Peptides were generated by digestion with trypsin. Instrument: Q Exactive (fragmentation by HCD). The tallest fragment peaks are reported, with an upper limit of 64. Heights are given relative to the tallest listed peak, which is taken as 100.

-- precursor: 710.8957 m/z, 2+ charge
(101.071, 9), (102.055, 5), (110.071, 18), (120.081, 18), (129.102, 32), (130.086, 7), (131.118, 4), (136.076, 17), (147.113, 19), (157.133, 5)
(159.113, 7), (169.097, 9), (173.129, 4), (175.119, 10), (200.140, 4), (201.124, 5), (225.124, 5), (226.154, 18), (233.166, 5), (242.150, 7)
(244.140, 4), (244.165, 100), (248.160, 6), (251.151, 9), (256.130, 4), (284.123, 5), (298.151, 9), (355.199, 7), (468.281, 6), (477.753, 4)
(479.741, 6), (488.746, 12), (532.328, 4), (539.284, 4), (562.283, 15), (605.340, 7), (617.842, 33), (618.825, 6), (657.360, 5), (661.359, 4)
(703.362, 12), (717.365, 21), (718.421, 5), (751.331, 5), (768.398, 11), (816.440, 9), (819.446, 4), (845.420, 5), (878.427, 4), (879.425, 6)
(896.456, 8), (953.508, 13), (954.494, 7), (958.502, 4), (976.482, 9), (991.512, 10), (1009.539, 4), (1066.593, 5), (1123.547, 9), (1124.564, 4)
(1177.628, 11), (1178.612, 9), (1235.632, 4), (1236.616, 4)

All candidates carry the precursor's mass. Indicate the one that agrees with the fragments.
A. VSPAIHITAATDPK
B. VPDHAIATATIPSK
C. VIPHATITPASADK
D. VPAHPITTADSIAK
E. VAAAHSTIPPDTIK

VSPAIHITAATDPK, listed as A.

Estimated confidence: secure
Explained peaks: 110.071 H immonium, 129.102 y1-18, 130.086 y1-17, 147.113 y1, 159.113 a2, 169.097 b2-18, 226.154 y2-18, 244.165 y2, 251.151 int(IH), 256.130 int(SPA), 355.199 b4, 468.281 b5, 532.328 int(PAIHI), 605.340 b6, 617.842 y12^2+, 661.359 y13^2+, 703.362 y7, 718.421 b7, 816.440 y8, 953.508 y9, 1066.593 y10, 1177.628 b12